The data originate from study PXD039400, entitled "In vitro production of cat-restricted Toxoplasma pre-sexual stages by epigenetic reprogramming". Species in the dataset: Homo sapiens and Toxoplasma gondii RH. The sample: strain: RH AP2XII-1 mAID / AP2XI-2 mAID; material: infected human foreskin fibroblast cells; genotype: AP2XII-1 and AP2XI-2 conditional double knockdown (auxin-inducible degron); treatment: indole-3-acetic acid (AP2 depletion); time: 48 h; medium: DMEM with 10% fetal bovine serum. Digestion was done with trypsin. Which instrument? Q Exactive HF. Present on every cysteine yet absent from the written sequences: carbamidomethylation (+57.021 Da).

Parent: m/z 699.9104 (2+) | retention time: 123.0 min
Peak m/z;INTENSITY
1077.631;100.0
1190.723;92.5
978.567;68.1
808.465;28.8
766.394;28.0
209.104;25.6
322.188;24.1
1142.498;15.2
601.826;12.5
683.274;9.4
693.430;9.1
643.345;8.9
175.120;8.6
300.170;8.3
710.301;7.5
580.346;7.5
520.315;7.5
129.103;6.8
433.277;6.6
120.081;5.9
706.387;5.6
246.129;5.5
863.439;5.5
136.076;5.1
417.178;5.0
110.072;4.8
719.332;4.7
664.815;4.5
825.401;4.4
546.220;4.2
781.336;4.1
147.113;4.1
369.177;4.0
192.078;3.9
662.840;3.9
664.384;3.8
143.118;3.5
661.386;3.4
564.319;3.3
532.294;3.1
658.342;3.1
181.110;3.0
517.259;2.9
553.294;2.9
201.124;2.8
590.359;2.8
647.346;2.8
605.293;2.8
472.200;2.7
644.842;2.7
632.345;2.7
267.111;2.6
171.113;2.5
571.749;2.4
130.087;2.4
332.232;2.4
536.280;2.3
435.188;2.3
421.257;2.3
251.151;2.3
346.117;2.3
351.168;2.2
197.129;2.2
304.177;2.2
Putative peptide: AHIVGLDIFTGKK
Estimated confidence: 99%
PTMs: none; Share of listed intensity explained: 66%; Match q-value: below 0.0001; Protein match: Eukaryotic translation initiation factor 5A (BN1205_000540, A0A0F7V824); Residues the ladder does not order: G5-L6, G11-K12
Marked peaks: 110.072 = imm. H, 120.081 = imm. F, 129.103 = y1-H2O, 130.087 = y1-NH3, 143.118 = GL-CO internal, 147.113 = y1, 171.113 = GL internal, 181.110 = a2, 209.104 = b2, 251.151 = HI internal, 304.177 = b3-H2O, 322.188 = b3, 332.232 = y3, 421.257 = b4, 433.277 = y4, 580.346 = y5, 664.384 = y12^2+, 693.430 = y6, 706.387 = b7, 808.465 = y7, 978.567 = y9, 1077.631 = y10, 1190.723 = y11